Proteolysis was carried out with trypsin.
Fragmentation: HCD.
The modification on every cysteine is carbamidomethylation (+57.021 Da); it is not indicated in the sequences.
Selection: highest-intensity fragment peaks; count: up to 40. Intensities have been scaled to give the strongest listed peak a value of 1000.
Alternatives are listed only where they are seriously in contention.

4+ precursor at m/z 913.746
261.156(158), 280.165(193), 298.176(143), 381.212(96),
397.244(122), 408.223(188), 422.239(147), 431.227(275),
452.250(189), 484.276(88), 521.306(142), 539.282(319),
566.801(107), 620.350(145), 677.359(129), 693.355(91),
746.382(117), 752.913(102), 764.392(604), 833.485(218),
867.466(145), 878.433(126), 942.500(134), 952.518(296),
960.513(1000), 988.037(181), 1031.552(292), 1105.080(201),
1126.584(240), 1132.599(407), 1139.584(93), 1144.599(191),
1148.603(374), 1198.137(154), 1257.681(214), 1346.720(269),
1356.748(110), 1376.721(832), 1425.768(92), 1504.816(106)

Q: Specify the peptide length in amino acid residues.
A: 37 residues long.

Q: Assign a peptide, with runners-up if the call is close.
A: SPPVASPGAPVPSLVSFSAGLTQKPFPSDGGVVLFNK (prob. 98%)

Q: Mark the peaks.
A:
ion	m/z
y2	261.156
y3	408.223
y4	521.306
y8	833.485
y11	1132.599
y11 2+	566.801
y13	1376.721
y14	1504.816
y14 2+	752.913
y16 2+	867.466
y18 2+	952.518
y19 2+	988.037
y20 2+	1031.552
y21 2+	1105.080
y22 2+	1148.603
y23 2+	1198.137
y26 2+	1346.720
b4	381.212
b5	452.250
b6	539.282
b8	693.355
b9	764.392
b11	960.513
b13	1144.599
b14	1257.681
b15	1356.748
b9-H2O	746.382
b11-H2O	942.500
b13-H2O	1126.584
b16-H2O	1425.768
internal PSL-H2O	280.165
internal PSL	298.176
internal VPSL	397.244
internal PGAPV	422.239
internal PSLVS	484.276

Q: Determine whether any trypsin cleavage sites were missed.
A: None.

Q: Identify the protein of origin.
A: EMILIN-2 (EMILIN2, Q9BXX0), residues 892 to 928.

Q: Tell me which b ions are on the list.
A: b4, b5, b6, b8, b9, b11, b13, b14 and b15.